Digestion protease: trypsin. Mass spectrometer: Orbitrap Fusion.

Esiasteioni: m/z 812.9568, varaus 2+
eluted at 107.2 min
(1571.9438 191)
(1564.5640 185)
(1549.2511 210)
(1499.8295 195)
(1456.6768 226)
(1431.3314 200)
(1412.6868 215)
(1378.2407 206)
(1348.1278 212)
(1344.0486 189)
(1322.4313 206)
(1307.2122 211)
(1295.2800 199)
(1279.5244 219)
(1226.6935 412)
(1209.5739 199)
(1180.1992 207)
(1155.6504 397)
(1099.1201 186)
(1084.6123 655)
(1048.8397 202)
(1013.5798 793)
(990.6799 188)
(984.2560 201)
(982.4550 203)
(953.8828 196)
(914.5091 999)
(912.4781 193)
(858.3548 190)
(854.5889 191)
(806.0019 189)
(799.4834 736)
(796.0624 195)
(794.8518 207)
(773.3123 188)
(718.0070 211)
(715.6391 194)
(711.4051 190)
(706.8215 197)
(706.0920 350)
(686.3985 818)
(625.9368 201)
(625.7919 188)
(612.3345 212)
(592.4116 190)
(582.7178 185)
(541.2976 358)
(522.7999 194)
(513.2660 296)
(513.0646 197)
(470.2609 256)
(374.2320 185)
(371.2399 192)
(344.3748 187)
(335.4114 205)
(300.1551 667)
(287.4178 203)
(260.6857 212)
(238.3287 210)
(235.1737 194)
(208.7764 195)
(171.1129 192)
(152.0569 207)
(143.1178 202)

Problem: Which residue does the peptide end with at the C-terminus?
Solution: R (arginine).

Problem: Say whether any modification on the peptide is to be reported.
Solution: None to report.

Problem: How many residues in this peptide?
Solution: Residue count: 16.

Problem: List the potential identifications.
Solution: VAEVAAAVDIPAFVPR, 99%

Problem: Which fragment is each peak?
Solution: {"y8": 914.5091, "y6": 686.3985, "y9": 1013.5798, "y7": 799.4834, "b3": 300.1551, "y10": 1084.6123, "y12": 1226.6935, "y11": 1155.6504, "b6": 541.2976, "b5": 470.2609, "b7": 612.3345, "a2": 143.1178, "b2": 171.1129, "y3": 371.2399, "b8": 711.4051}